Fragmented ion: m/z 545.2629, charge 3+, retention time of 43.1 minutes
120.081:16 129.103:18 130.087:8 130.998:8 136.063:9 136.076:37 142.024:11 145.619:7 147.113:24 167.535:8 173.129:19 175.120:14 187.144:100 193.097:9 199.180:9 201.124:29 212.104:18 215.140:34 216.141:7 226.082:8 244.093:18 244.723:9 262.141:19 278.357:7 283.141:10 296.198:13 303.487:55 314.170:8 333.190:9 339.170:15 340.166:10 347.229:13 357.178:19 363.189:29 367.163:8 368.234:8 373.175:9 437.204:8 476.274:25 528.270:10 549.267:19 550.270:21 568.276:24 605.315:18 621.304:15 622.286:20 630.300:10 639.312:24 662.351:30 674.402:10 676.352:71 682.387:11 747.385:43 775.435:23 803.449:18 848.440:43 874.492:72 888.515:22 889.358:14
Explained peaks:
676.352 y6
848.440 y8
747.385 y7
363.189 y3
476.274 y4
568.276 b5
639.312 b6
147.113 y1
550.270 b5-H2O
622.286 b6-NH3
262.141 y2
357.178 b3
605.315 y5
244.093 b2
129.103 y1-H2O
621.304 b6-H2O
339.170 b3-H2O
630.300 y12-H2O^2
283.141 internal-PNA
373.175 internal-TAAE
314.170 internal-AEL
226.082 b2-H2O
130.087 y1-NH3
437.204 b4-NH3
Peptide candidates:
- QDLPNAM[Oxidation]TAAELTDK	almost certain, 99%
PTMs: oxidation on M7 | Molecular formula: C67H112N18O27S | Share of listed intensity explained: 42% | Bonds covered: 12 of 14 | Source protein: ADP ribosylation factor 4 (Arf4, P40945) | Species: Drosophila melanogaster | Precursor neutral mass: 1632.767 Da | Stretches of unproven order: Q1-D2, P4-N5

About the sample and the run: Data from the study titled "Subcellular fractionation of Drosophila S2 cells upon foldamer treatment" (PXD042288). The specimen is from Drosophila melanogaster. The sample was digested using trypsin. Tandem mass spectra were obtained on Q Exactive HF by means of HCD fragmentation.